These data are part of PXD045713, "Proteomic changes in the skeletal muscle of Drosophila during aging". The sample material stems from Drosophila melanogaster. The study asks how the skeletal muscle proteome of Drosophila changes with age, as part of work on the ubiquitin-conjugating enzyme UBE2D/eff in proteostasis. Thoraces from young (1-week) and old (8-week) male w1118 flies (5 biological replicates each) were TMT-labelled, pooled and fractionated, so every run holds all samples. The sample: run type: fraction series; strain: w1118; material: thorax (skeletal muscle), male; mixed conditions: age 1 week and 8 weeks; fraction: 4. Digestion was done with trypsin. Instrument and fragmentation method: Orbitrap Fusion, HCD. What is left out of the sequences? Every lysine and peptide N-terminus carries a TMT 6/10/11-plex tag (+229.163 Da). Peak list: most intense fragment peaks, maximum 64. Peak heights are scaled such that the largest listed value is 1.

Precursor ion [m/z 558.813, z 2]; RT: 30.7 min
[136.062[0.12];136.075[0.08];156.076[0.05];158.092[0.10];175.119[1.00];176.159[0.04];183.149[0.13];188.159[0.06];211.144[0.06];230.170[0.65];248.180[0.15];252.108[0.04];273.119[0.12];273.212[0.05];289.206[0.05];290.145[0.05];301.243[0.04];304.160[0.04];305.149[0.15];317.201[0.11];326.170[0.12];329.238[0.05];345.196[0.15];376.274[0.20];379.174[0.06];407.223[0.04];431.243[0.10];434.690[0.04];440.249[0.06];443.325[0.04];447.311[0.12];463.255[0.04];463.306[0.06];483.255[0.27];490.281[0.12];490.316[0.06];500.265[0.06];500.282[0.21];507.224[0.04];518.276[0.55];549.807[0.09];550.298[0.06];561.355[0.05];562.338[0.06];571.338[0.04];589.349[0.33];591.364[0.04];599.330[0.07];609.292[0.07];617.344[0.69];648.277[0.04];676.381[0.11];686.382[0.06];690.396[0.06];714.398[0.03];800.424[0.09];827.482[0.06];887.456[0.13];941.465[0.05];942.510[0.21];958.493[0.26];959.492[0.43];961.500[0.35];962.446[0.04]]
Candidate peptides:
1. SNSVPIDR, very strong, 99%
Mods: only the fixed ones; Elemental formula: C44[13C]4H82N13[15N]O16; Theoretical neutral mass: 1115.6138 Da; Explained intensity: 61%; Cleavages seen: 7 of 7; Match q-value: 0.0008; Protein: Transforming acidic coiled-coil protein, isoform K (tacc, A0A0B4JD97); Position in protein: 986-993; Species: Drosophila melanogaster; Measured neutral mass: 1115.611 Da
What each peak is:
[136.062[0.12] ?;136.075[0.08] ?;156.076[0.05] ?;158.092[0.10] y1-NH3;175.119[1.00] y1;176.159[0.04] ?;183.149[0.13] PI-CO internal;188.159[0.06] ?;211.144[0.06] PI internal;230.170[0.65] whole tag;248.180[0.15] ?;252.108[0.04] ?;273.119[0.12] y2-NH3;273.212[0.05] ?;289.206[0.05] a1;290.145[0.05] y2;301.243[0.04] ?;304.160[0.04] ?;305.149[0.15] ?;317.201[0.11] b1;326.170[0.12] PID internal;329.238[0.05] ?;345.196[0.15] ?;376.274[0.20] ?;379.174[0.06] ?;407.223[0.04] ?;431.243[0.10] b2;434.690[0.04] ?;440.249[0.06] ?;443.325[0.04] ?;447.311[0.12] ?;463.255[0.04] ?;463.306[0.06] ?;483.255[0.27] y4-NH3;490.281[0.12] a3;490.316[0.06] ?;500.265[0.06] b3-H2O;500.282[0.21] y4;507.224[0.04] ?;518.276[0.55] b3;549.807[0.09] parent-H2O(2+);550.298[0.06] parent-NH3(2+);561.355[0.05] ?;562.338[0.06] ?;571.338[0.04] ?;589.349[0.33] a4;591.364[0.04] ?;599.330[0.07] b4-H2O;609.292[0.07] ?;617.344[0.69] b4;648.277[0.04] ?;676.381[0.11] ?;686.382[0.06] y6;690.396[0.06] ?;714.398[0.03] b5;800.424[0.09] y7;827.482[0.06] b6;887.456[0.13] ?;941.465[0.05] ?;942.510[0.21] b7;958.493[0.26] ?;959.492[0.43] ?;961.500[0.35] ?;962.446[0.04] ?]